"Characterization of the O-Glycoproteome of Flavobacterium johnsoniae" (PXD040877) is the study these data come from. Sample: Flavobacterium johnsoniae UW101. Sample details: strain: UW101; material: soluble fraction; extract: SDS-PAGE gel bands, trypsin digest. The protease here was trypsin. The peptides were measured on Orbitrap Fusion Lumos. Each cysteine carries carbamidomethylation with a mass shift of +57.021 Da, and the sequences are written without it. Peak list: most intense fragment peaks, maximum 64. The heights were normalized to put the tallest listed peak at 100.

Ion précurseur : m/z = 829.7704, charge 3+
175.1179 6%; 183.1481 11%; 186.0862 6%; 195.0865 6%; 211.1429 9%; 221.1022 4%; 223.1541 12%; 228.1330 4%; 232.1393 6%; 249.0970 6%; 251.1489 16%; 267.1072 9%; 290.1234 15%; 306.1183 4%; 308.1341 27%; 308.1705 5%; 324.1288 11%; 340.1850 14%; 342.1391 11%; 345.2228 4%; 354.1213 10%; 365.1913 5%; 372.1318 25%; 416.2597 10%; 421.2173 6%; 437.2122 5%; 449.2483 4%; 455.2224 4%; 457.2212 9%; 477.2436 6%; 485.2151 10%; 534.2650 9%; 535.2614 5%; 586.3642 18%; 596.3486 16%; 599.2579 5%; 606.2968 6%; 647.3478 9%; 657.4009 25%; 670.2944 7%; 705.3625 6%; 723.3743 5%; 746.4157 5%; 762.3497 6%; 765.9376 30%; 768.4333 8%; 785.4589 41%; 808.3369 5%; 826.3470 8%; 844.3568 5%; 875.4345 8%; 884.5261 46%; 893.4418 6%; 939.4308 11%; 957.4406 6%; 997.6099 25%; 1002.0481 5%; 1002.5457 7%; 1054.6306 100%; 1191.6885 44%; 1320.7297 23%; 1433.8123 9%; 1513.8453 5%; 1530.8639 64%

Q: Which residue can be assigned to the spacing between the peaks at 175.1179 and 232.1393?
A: The gap amounts to 57.0214; the matching residue is glycine (G) at residue mass 57.0215.

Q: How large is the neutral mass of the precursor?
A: With 1.00728 as the proton mass, (m/z − 1.00728) × 3 = 2486.289 Da.

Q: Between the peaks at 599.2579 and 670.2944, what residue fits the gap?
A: Measured gap 71.0365 versus residue mass 71.0371: a match to alanine (A).

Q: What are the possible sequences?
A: SM[+15.9949]HLNASSIPIEHGLVQAGIALGR
Match probability: 0.99

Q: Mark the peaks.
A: 1054.6306 [y11], 1530.8639 [y15], 884.5261 [y9], 1191.6885 [y12], 785.4589 [y8], 765.9376 [y15²⁺], 308.1341 [b3-CH4SO], 997.6099 [y10], 372.1318 [b3], 657.4009 [y7], 1320.7297 [y13], 586.3642 [y6], 596.3486 [y12²⁺], 251.1489 [HL internal], 340.1850 [PIE internal], 223.1541 [HL-CO internal], 939.4308 [b9-H2O], 183.1481 [IP-CO internal], 324.1288 [EHG internal], 354.1213 [b3-H2O], 416.2597 [y4], 485.2151 [b4], 211.1429 [IP internal], 1433.8123 [y14], 647.3478 [PIEHGL internal], 457.2212 [a4], 534.2650 [PIEHG internal], 267.1072 [EH internal], 826.3470 [b8-H2O], 768.4333 [y8-NH3], 1002.5457 [y20²⁺+i], 670.2944 [b6], 195.0865 [HG internal], 421.2173 [b4-CH4SO], 477.2436 [PIEH internal], 957.4406 [b9], 175.1179 [y1], 606.2968 [b6-CH4SO], 186.0862 [NA internal], 893.4418 [b9-CH4SO], 249.0970 [EH-H2O internal], 232.1393 [y2], 308.1705 [HGL internal], 535.2614 [b5-CH4SO], 1002.0481 [y20²⁺], 1513.8453 [y15-NH3], 599.2579 [b5], 437.2122 [IEHG internal], 844.3568 [b8], 365.1913 [HLN internal], 228.1330 [LN internal], 345.2228 [y3], 306.1183 [EHG-H2O internal]